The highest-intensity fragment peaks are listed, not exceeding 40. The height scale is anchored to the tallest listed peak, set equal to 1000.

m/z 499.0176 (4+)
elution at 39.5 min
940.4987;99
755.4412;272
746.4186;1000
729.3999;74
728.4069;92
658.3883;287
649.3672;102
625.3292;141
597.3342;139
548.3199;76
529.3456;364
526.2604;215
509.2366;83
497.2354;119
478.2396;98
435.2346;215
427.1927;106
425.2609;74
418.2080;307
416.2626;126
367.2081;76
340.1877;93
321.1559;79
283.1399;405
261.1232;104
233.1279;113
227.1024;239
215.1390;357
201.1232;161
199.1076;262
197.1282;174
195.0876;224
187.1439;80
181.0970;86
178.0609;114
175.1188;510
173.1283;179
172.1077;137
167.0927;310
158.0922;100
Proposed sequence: VPGQSGVVESIGHPTLPYR
Confidence in the match: 0.99
Competing matches: -
Modified residues: none | Calculated monoisotopic mass: 1992.0429 Da | Error: -0.8 ppm | Cleavages seen: 9 of 18 | Source protein: Cubilin (CUBN, O60494)
Peak annotations: y(1)-NH3 = 158.0922; internal GH-CO = 167.0927; internal SI-CO = 173.1283; y(1) = 175.1188; internal PT-H2O = 181.0970; internal TL-CO = 187.1439; internal GH = 195.0876; b(2) = 197.1282; internal PT = 199.1076; internal SI = 201.1232; internal TL = 215.1390; internal PY-CO = 233.1279; internal PY = 261.1232; internal PGQ = 283.1399; y(2)-NH3 = 321.1559; y(3)-NH3 = 418.2080; internal PGQSG = 427.1927; y(3) = 435.2346; b(6)-NH3 = 509.2366; b(6) = 526.2604; y(4) = 548.3199; a(7) = 597.3342; b(7) = 625.3292; y(5) = 649.3672; y(6)-H2O = 728.4069; y(6) = 746.4186; y(8) = 940.4987

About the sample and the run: organism=Homo sapiens. The study asks whether protein cargo in exosomes stays ubiquitylated, by profiling the proteome and ubiquitylation sites of human urinary exosomes. Exosome proteins were fractionated and analysed as a total proteome. Ubiquitin-remnant peptides were enriched by immunoprecipitation to map ubiquitylation sites and linkage types. Sample details: material: urinary exosomes. Digestion was done with trypsin. Acquired with HCD fragmentation.